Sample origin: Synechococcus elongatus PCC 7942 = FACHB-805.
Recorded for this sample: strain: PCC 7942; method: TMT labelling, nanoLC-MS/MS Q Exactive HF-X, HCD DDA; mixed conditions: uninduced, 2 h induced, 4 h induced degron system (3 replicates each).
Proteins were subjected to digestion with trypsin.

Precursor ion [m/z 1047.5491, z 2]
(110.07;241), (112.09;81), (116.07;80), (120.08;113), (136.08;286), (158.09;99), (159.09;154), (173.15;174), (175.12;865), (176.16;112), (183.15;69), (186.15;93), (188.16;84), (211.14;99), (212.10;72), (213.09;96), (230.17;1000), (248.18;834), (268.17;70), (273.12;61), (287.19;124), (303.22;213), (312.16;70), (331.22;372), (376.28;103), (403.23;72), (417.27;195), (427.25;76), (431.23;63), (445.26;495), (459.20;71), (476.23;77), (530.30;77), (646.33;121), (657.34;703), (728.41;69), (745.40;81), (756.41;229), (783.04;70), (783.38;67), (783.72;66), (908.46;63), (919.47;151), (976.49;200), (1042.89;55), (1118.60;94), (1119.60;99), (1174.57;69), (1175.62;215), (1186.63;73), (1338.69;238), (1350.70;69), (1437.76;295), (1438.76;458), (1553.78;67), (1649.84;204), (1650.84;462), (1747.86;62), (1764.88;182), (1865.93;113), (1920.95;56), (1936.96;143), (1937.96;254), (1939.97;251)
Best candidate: (+229.16)-TNPDVYGPLYVGIWDR
Chance of being right: 99%
Modified residues: a TMT 6/10/11-plex tag on the N-terminus
Formula: C95[13C]4H145N22[15N]O27
Calculated mass: 2093.0785 Da
Mass error: +2.5 ppm
Bonds covered: 11 of 15
Precursor neutral mass: 2093.084 Da
Stretches of unproven order: P3-D4, P8-L9, G12-I13, W14-D15
Matched peaks: R-17 immonium at 112.09, Y immonium at 136.08, y1-17 at 158.09, W immonium at 159.09, y1 at 175.12, int PL-28 at 183.15, int PL at 211.14, int NP at 212.10, int PD at 213.09, whole tag at 230.17, int GPL at 268.17, y2-17 at 273.12, a1 at 303.22, int PDV at 312.16, b1 at 331.22, a2 at 417.27, b2-18 at 427.25, int YGPL at 431.23, b2 at 445.26, y3-17 at 459.20, y3 at 476.23, int PLYVG at 530.30, y5 at 646.33, b4 at 657.34, a5 at 728.41, y6 at 745.40, b5 at 756.41, y7 at 908.46, b6 at 919.47, b7 at 976.49, y9 at 1118.60, y9 13C at 1119.60, y10 at 1175.62, b9 at 1186.63, y11 at 1338.69, y12 at 1437.76, y12 13C at 1438.76, y14 at 1649.84